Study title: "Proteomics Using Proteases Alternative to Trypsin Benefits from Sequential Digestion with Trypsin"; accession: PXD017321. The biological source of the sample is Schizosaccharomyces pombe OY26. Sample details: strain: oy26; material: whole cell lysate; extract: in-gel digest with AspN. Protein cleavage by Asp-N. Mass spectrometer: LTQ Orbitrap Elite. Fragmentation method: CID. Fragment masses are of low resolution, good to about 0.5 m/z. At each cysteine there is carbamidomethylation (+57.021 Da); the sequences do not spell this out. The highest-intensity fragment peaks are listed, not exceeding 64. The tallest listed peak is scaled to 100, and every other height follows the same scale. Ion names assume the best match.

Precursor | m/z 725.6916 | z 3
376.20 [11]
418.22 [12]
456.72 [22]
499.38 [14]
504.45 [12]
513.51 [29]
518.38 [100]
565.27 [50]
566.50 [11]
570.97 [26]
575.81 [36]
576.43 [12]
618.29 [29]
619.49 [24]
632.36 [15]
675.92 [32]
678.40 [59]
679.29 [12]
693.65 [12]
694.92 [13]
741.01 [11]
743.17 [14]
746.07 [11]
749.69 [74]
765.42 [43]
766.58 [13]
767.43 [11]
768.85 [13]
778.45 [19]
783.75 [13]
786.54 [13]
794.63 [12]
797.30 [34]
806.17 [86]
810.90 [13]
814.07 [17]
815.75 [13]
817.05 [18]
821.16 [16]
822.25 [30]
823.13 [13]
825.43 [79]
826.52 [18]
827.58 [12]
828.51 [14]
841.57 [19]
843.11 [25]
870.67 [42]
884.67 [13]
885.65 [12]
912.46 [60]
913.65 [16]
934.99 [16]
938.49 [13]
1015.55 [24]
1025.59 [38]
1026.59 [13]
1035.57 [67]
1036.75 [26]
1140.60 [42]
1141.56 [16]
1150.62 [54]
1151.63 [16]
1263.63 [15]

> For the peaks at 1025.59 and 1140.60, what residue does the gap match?
The separation is 115.01, consistent with aspartate (D) at residue mass 115.03.

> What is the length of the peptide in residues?
The peptide is 17 residues long.

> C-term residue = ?
K = lysine.

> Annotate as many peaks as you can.
565.27 (y4) | 678.40 (y5 +L) | 825.43 (y6 +F) | 938.49 (y7 +L) | 1035.57 (y8 +P) | 518.38 (y8++) | 1150.62 (y9 +D) | 575.81 (y9++) | 1263.63 (y10 +I) | 632.36 (y10++) | 618.29 (b5) | 765.42 (b6 +F) | 912.46 (b7 +F) | 456.72 (b7++) | 1025.59 (b8 +I) | 513.51 (b8++) | 1140.60 (b9 +D) | 570.97 (b9++) | 675.92 (b11++ +PL) | 749.69 (b12++ +F) | 806.17 (b13++ +L) | 870.67 (b14++ +E) | 934.99 (b15++ +E) | 418.22 (y3-H2O) | 504.45 (b8-H2O++) | 679.29 (y5 13C) | 766.58 (b6 13C) | 826.52 (y6 13C) | 913.65 (b7 13C) | 1026.59 (b8 13C) | 1036.75 (y8 13C) | 1141.56 (b9 13C) | 1151.63 (y9 13C)

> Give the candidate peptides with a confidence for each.
- DRFAQFFIDPLFLEECK (0.99)

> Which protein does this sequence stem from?
Putative zinc protease mug138 (mug138, O14077), residues 123 to 139.

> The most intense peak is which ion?
m/z 518.38 corresponds to y8++, i.e. the last 8 residues (PLFLEECK), charge 2+.